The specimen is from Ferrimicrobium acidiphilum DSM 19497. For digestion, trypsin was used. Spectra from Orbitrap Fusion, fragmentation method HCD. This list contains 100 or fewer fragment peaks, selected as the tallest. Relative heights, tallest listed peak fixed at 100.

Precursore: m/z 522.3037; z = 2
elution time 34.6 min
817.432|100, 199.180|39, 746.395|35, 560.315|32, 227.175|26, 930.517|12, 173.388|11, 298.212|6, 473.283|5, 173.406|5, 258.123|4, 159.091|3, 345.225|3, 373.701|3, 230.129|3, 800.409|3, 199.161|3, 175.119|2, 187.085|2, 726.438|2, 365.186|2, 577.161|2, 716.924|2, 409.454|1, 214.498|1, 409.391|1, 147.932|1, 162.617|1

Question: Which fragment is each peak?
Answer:
y7 817.43
a2 199.18
y6 746.40
y5 560.32
b2 227.18
y8 930.52
b3 298.21
y4 473.28
internal AW 258.12
imm W 159.09
y3 345.23
y6^2 373.70
internal AW-28 230.13
y7-17 800.41
y1 175.12
y6-17^2 365.19

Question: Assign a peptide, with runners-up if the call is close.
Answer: LLAWSQGIR (99%)

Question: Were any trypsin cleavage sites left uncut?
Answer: No, none.

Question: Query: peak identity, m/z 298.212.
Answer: Assignment for m/z 298.212: b3, i.e. the first 3 residues (LLA), charge 1+.

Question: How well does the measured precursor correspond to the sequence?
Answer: Since the calculated m/z is 522.3035, the error works out to +0.5 ppm.